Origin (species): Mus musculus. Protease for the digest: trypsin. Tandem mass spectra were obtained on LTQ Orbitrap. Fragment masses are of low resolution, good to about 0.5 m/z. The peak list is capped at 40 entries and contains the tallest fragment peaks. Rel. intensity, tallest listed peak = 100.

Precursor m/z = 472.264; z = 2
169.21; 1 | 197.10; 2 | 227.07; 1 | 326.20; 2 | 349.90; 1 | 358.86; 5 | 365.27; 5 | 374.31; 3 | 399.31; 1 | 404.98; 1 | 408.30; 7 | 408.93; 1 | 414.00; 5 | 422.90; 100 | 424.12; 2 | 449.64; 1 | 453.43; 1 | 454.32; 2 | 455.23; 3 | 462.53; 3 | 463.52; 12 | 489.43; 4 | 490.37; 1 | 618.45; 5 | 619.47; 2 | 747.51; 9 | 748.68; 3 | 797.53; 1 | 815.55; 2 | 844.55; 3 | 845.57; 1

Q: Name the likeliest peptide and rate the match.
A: VPEESVRK (confidence 99%)

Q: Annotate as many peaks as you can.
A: y4 = 489.43, y5 +E = 618.45, y6 +E = 747.51, y6^2 = 374.31, y7 +P = 844.55, y7^2 = 422.90, b4 = 455.23, b7 +SVR = 797.53, y6-H2O^2 = 365.27, y7-H2O^2 = 414.00, parent-H2O^2 = 463.52, y4+i = 490.37, y5+i = 619.47, y6+i = 748.68, y7+i = 845.57

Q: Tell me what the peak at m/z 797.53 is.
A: m/z 797.53 is identified as b7, representing the first 7 residues (VPEESVR), charge 1+.